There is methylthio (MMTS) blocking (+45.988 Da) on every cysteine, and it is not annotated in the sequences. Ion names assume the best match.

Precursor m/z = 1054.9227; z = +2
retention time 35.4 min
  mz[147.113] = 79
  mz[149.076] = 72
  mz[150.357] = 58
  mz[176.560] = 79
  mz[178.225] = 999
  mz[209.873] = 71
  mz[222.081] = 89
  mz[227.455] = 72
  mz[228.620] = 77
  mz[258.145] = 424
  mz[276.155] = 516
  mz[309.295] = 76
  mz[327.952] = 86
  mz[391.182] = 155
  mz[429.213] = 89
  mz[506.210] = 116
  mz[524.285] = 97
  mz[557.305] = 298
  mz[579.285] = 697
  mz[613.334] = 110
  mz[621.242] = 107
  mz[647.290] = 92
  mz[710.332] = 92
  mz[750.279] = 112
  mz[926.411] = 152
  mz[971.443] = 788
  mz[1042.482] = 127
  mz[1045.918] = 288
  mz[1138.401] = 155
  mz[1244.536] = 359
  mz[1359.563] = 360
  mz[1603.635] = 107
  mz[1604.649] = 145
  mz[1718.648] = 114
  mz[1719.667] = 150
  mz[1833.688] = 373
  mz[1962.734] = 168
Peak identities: 147.113 (y1 +K); 276.155 (y2 +E); 391.182 (y3 +D); 506.210 (y4 +D); 621.242 (y5 +D); 750.279 (y6 +E); 1138.401 (y10); 613.334 (b5); 971.443 (b8 +END); 1042.482 (b9 +A); 1244.536 (b11 +SD); 1359.563 (b12 +D); 1603.635 (b14 +ED); 1718.648 (b15 +D); 1833.688 (b16 +D); 1962.734 (b17 +E); 258.145 (y2-H2O); 1045.918 (precursor-H2O^2); 1604.649 (b14 13C)
Best hit: LVREDENDASDDEDDDEK (0.99)
Modifications: none | Calculated mass: 2107.8302 Da | Precursor error: +0.3 ppm | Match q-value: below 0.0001 | Source protein: PAX3- and PAX7-binding protein 1 (Paxbp1, P58501) | Taxon: Mus musculus | Observed mass: 2107.831 Da | Stretches of unproven order: L1-D5, E6-D8, S10-D11

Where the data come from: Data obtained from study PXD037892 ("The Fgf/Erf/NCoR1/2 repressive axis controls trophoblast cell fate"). Species: Mus musculus. Experimental condition: strain: TSGFP trophoblast stem cell line; material: trophoblast stem cells; genotype: Tbl1x-3xFlag overexpression; treatment: PD0325901; dose: 3 µM; extract: anti-FLAG co-immunoprecipitation of nuclear extract, on-bead digest; method: Orbitrap Fusion Lumos. Cleavage enzyme: trypsin. Precursors were fragmented using HCD.